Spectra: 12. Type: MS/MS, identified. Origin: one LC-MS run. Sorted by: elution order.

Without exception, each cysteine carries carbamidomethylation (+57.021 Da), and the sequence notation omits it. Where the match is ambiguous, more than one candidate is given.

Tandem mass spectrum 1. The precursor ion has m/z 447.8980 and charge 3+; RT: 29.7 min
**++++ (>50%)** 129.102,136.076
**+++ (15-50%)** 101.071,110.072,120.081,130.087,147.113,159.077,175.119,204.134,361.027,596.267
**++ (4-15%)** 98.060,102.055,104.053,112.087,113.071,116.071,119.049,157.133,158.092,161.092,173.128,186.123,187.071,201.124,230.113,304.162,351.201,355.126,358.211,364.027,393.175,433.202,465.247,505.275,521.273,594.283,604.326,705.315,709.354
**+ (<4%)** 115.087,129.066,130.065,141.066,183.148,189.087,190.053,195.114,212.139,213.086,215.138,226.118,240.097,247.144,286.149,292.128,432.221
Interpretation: KTQYVQENFGK (confidence 0.99)
Molecular formula: C60H92N16O19
Monoisotopic mass: 1340.6725 Da
Ions assigned: y1 147.113, y2 204.134, y3 351.201, y4 465.247, y5 594.283, b3 358.211, b4 521.273, y1-H2O 129.102, y1-NH3 130.087, y2-H2O 186.123, y6-NH3 705.315, b2-H2O 212.139, int TQY 393.175, Q immonium 101.071, E immonium 102.055, F immonium 120.081, Y immonium 136.076

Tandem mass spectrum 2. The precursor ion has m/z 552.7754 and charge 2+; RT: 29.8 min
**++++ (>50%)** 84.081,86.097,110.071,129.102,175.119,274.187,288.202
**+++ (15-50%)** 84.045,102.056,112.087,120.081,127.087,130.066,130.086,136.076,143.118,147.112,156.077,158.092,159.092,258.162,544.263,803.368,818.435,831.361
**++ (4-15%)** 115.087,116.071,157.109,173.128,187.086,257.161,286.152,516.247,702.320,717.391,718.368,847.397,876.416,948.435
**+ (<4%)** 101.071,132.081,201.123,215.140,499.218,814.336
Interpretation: RTEEWEVR (confidence 0.99)
Molecular formula: C47H73N15O16
Monoisotopic mass: 1103.5360 Da
Ions assigned: y1 175.119, y2 274.187, y6 847.397, y7 948.435, b4 516.247, b5 702.320, b6 831.361, y1-H2O 157.109, y1-NH3 158.092, y2-NH3 257.161, y4-H2O++ 286.152, b4-NH3 499.218, b6-NH3 814.336, a6 803.368, precursor-NH3++ 544.263, E-H2O immonium 84.045, E immonium 102.056, R-NH3 immonium 112.087, W immonium 159.092

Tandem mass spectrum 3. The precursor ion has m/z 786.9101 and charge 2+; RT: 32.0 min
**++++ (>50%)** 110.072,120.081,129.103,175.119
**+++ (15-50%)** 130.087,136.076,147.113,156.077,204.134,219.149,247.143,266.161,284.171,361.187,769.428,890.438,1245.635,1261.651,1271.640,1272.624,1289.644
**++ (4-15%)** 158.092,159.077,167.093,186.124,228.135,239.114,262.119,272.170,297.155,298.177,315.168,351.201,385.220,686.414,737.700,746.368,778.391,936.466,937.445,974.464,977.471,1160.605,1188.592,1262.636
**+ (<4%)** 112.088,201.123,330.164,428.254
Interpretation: VFNVENRDTLTHK (confidence 0.99)
Molecular formula: C68H109N21O22
Monoisotopic mass: 1571.8056 Da
Ions assigned: y1 147.113, y2 284.171, y3 385.220, b2 247.143, b3 361.187, b8 974.464, b10 1188.592, b11 1289.644, y1-H2O 129.103, y1-NH3 130.087, y2-H2O 266.161, b11-H2O 1271.640, b11-NH3 1272.624, a2 219.149, a10 1160.605, a11 1261.651, precursor-NH3++ 778.391, int TH 239.114, int FN 262.119, int DTL 330.164, H immonium 110.072, R-NH3 immonium 112.088, F immonium 120.081

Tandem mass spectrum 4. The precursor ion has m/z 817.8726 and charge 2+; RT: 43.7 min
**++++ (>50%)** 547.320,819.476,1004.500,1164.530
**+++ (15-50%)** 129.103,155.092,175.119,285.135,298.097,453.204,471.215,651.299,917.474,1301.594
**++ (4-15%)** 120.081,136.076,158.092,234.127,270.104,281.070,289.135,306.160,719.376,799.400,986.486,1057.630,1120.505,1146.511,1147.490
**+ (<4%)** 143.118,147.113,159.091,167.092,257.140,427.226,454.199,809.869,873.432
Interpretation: WFHCSTPGDSLTAR (confidence 0.99)
Molecular formula: C71H103N21O22S
Monoisotopic mass: 1633.7307 Da
Ions assigned: y1 175.119, y5 547.320, y7 719.376, y9 917.474, y10 1004.500, y11 1164.530, y12 1301.594, y12++ 651.299, b3 471.215, y1-NH3 158.092, y8-NH3 799.400, y10-H2O 986.486, b3-H2O 453.204, a2 306.160, int FH-CO 257.140, int HC-CO 270.104, int FH 285.135, int HC 298.097, F immonium 120.081, W immonium 159.091

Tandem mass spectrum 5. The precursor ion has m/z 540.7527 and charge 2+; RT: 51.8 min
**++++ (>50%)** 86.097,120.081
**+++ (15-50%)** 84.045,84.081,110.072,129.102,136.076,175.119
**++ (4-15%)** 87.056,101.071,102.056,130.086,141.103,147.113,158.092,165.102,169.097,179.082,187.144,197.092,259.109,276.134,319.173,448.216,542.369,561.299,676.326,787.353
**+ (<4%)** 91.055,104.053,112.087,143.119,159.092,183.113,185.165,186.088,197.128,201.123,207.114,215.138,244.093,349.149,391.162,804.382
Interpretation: [Acetyl]-SFQDLESGR (confidence 0.99)
Molecular formula: C45H69N13O18
Monoisotopic mass: 1079.4884 Da
Ions assigned: y1 175.119, y3 319.173, y4 448.216, y5 561.299, y6 676.326, y7 804.382, y1-NH3 158.092, y7-NH3 787.353, b2-H2O 259.109, a1 102.056, int QD 244.093, int FQ 276.134, int FQD 391.162, E-H2O immonium 84.045, L/I immonium 86.097, Q immonium 101.071, R-NH3 immonium 112.087, F immonium 120.081

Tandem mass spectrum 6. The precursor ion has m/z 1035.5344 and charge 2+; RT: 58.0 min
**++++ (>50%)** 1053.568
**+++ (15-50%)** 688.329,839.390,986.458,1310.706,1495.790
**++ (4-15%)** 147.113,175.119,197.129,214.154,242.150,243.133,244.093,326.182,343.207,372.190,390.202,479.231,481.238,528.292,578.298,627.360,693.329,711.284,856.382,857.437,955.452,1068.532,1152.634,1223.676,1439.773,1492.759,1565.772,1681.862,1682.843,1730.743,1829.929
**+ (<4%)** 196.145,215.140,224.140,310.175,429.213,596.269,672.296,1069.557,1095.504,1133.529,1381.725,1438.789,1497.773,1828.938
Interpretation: QLFGEGGASAVPVTEVGQPAR (confidence 0.99)
Molecular formula: C90H144N26O30
Monoisotopic mass: 2069.0542 Da
Ions assigned: y1 175.119, y3 343.207, y5 528.292, y6 627.360, y8 857.437, y10 1053.568, y11 1152.634, y12 1223.676, y13 1310.706, y14 1381.725, y15 1438.789, y16 1495.790, y18 1681.862, y19 1828.938, b2 242.150, y3-NH3 326.182, b2-H2O 224.140, b3-NH3 372.190, b4-NH3 429.213, b7-NH3 672.296, a2 214.154, int VP 197.129, int GEG 244.093, y19 isotope 1829.929

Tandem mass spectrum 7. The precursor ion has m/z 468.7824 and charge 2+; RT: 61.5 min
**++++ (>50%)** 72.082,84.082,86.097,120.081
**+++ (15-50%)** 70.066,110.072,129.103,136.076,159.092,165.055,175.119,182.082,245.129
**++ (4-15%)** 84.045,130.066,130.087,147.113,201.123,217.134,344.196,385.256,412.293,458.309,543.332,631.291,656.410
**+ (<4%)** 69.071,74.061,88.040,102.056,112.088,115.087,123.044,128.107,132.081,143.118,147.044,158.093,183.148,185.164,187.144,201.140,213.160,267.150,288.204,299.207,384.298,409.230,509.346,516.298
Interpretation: KAVIPFVY (confidence 0.99)
Molecular formula: C48H73N9O10
Monoisotopic mass: 935.5480 Da
Ions assigned: y1 182.082, b3 299.207, b4 412.293, b5 509.346, b6 656.410, a4 384.298, int VI-CO 185.164, int VI 213.160, int PF-CO 217.134, int PF 245.129, int PFV 344.196, P immonium 70.066, V immonium 72.082, K-NH3 immonium 84.082, L/I immonium 86.097, F immonium 120.081, Y immonium 136.076

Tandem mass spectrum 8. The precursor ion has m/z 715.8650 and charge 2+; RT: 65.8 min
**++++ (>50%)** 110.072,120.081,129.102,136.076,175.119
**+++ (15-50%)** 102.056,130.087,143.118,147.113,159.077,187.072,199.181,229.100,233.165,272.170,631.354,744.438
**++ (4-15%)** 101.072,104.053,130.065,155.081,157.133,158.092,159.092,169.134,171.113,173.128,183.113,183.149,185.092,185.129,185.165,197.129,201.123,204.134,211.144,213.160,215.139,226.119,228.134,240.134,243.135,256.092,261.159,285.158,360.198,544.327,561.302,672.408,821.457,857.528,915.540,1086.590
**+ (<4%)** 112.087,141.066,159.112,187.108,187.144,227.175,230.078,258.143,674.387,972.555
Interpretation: GESANDILSALANR (confidence 0.99)
Molecular formula: C58H99N19O23
Monoisotopic mass: 1429.7161 Da
Ions assigned: y1 175.119, y3 360.198, y5 544.327, y6 631.354, y7 744.438, y8 857.528, y9 972.555, y10 1086.590, b2 187.072, y1-NH3 158.092, b3-H2O 256.092, a2 159.077, E immonium 102.056, R-NH3 immonium 112.087

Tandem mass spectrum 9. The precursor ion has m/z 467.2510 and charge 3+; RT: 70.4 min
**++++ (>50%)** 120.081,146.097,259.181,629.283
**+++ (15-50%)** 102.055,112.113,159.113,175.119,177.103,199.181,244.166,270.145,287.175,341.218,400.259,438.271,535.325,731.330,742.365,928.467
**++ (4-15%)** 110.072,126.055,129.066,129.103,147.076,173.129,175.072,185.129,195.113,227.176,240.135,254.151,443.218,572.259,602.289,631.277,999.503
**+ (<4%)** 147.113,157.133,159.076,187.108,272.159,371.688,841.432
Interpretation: SSLLASVLGEMHR (confidence 0.99)
Molecular formula: C59H102N18O19S
Monoisotopic mass: 1398.7289 Da
Ions assigned: y1 175.119, y3 443.218, y4 572.259, y5 629.283, y6 742.365, y6++ 371.688, y7 841.432, y8 928.467, y9 999.503, b2 175.072, b3-H2O 270.145, a2 147.076, int LAS-H2O 254.151, int LAS 272.159, E immonium 102.055, H immonium 110.072

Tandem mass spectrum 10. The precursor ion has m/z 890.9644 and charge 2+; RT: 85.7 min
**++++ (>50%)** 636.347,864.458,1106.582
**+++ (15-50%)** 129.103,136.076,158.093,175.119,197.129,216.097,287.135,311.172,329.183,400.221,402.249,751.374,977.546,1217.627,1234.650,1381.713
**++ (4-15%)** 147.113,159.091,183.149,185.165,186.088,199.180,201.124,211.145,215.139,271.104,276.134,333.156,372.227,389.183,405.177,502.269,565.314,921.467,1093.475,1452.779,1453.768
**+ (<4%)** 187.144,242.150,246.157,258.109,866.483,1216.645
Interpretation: LTNAFQEIIDAYGVAR (confidence 0.99)
Molecular formula: C80H125N21O25
Monoisotopic mass: 1779.9155 Da
Ions assigned: y1 175.119, y2 246.157, y4 402.249, y5 565.314, y6 636.347, y7 751.374, y8 864.458, y9 977.546, y10 1106.582, y11 1234.650, y12 1381.713, b2 215.139, b3 329.183, b4 400.221, y1-NH3 158.093, y11-NH3 1217.627, b2-H2O 197.129, b3-H2O 311.172, a2 187.144, a4 372.227, int NA 186.088, int TN 216.097, int QE 258.109, int FQ 276.134, int TNA 287.135, int NAF 333.156, int FQE 405.177, Y immonium 136.076

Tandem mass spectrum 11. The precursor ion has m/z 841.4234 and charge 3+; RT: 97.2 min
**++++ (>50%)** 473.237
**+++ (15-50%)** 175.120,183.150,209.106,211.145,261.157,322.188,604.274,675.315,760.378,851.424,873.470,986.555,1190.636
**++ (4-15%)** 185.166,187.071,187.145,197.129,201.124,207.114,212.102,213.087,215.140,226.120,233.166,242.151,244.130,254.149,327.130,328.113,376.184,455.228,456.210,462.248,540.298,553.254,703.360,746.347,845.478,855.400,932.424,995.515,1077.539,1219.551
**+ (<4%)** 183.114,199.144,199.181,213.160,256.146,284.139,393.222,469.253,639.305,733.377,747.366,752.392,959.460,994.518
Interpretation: AHLFAYGLLFGLADTWAAMPDNK (confidence 0.99)
Molecular formula: C119H172N28O31S
Monoisotopic mass: 2521.2464 Da
Ions assigned: y2 261.157, y3 376.184, y4 473.237, y5 604.274, y6 675.315, y7 746.347, y8 932.424, y11 1219.551, b2 209.106, b3 322.188, b4 469.253, b5 540.298, b6 703.360, b7 760.378, b8 873.470, b9 986.555, b11 1190.636, y2-NH3 244.130, y4-H2O 455.228, y4-NH3 456.210, int AD 187.071, int PD 213.087, int GLA 242.151, int PDN 327.130

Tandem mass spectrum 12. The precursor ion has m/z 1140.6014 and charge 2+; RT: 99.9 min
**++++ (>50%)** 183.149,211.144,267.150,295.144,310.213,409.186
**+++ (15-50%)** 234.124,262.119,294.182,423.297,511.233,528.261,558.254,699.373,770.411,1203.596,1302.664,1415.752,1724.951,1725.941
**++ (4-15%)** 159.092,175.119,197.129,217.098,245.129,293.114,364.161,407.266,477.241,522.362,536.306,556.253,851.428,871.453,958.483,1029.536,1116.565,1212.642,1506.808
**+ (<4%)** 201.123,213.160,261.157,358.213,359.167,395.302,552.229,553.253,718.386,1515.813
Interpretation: FFNFPIVLVSSASTAYEIFK (confidence 0.99)
Molecular formula: C112H162N22O29
Monoisotopic mass: 2279.1878 Da
Ions assigned: y2 294.182, y3 407.266, y4 536.306, y5 699.373, y6 770.411, y7 871.453, y8 958.483, y9 1029.536, y10 1116.565, y11 1203.596, y12 1302.664, y13 1415.752, y16 1724.951, b2 295.144, b3 409.186, b4 556.253, a2 267.150, a4 528.261, int PI-CO 183.149, int PI 211.144, int IV 213.160, int FN-CO 234.124, int FP 245.129, int FN 262.119, int YE 293.114, int PIV 310.213, int FPI 358.213, int PIVL 423.297, int PIVLV 522.362, y16 isotope 1725.941

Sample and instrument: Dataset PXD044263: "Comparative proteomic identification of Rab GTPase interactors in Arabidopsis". This sample is of Arabidopsis thaliana origin. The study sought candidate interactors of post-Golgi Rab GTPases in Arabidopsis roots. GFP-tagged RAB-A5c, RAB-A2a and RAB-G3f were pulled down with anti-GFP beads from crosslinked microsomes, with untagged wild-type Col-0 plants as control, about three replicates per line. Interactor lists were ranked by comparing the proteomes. Sample conditions: strain: Col-0; material: roots; treatment: naphthyl acetic acid; dose: 5 µM; time: 3 days after treatment (17 days growth); medium: 0.3x Murashige and Skoog, 1% sucrose, liquid; extract: anti-GFP co-immunoprecipitation of crosslinked microsomes. enzyme=trypsin. Instrument for these spectra: Q Exactive.